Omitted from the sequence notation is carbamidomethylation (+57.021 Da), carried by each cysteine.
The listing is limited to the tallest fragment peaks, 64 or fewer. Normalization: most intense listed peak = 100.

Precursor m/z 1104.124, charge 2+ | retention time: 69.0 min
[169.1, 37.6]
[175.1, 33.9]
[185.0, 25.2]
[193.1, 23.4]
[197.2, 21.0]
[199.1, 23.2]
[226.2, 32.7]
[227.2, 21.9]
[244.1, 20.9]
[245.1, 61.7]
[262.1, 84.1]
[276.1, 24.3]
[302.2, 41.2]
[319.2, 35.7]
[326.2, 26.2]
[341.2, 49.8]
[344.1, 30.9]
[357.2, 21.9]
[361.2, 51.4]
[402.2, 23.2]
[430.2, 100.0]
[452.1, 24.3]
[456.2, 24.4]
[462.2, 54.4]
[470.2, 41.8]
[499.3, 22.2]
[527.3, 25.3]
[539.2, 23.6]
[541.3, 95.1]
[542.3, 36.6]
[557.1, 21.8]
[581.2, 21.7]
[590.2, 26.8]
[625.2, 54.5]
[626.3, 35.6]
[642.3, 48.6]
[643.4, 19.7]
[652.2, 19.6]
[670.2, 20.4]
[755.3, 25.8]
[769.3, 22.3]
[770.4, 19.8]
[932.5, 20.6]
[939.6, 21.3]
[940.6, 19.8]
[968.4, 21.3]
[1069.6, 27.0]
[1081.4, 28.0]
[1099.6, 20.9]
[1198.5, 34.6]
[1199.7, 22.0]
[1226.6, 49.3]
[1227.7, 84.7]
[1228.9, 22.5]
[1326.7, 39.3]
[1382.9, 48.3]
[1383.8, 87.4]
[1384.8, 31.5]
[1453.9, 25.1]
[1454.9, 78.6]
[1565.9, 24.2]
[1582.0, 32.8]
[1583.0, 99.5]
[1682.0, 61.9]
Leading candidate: GLADGLVQAGVGTEALLTPLVGR (prob. 0.95)
Elemental formula: C97H167N27O31
Monoisotopic mass: 2206.2321 Da
Bonds covered: 11 of 22
Neutral mass: 2206.233 Da
Fragment matches:
[169.1, 37.6] (none)
[175.1, 33.9] (y1)
[185.0, 25.2] (none)
[193.1, 23.4] (none)
[197.2, 21.0] (none)
[199.1, 23.2] (none)
[226.2, 32.7] (none)
[227.2, 21.9] (none)
[244.1, 20.9] (none)
[245.1, 61.7] (none)
[262.1, 84.1] (none)
[276.1, 24.3] (none)
[302.2, 41.2] (none)
[319.2, 35.7] (none)
[326.2, 26.2] (none)
[341.2, 49.8] (none)
[344.1, 30.9] (none)
[357.2, 21.9] (b4)
[361.2, 51.4] (none)
[402.2, 23.2] (none)
[430.2, 100.0] (none)
[452.1, 24.3] (none)
[456.2, 24.4] (none)
[462.2, 54.4] (none)
[470.2, 41.8] (none)
[499.3, 22.2] (a6)
[527.3, 25.3] (b6)
[539.2, 23.6] (none)
[541.3, 95.1] (y5)
[542.3, 36.6] (y5 13C)
[557.1, 21.8] (none)
[581.2, 21.7] (none)
[590.2, 26.8] (none)
[625.2, 54.5] (none)
[626.3, 35.6] (none)
[642.3, 48.6] (y6)
[643.4, 19.7] (y6 13C)
[652.2, 19.6] (none)
[670.2, 20.4] (none)
[755.3, 25.8] (y7)
[769.3, 22.3] (none)
[770.4, 19.8] (none)
[932.5, 20.6] (none)
[939.6, 21.3] (y9)
[940.6, 19.8] (none)
[968.4, 21.3] (none)
[1069.6, 27.0] (none)
[1081.4, 28.0] (none)
[1099.6, 20.9] (none)
[1198.5, 34.6] (none)
[1199.7, 22.0] (none)
[1226.6, 49.3] (y12)
[1227.7, 84.7] (none)
[1228.9, 22.5] (none)
[1326.7, 39.3] (none)
[1382.9, 48.3] (y14)
[1383.8, 87.4] (none)
[1384.8, 31.5] (none)
[1453.9, 25.1] (y15)
[1454.9, 78.6] (none)
[1565.9, 24.2] (b17)
[1582.0, 32.8] (y16)
[1583.0, 99.5] (none)
[1682.0, 61.9] (none)

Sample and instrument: Species in the dataset: Homo sapiens and Human coronavirus OC43. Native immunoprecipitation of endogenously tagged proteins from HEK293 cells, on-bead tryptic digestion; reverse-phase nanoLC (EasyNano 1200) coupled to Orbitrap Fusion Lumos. Conditions of this sample: strain: HEK293; material: cells. Proteolysis was carried out with trypsin. Note that the data were acquired on Orbitrap Fusion Lumos with HCD fragmentation. Low-resolution MS/MS; allow 0.5 m/z on fragment masses.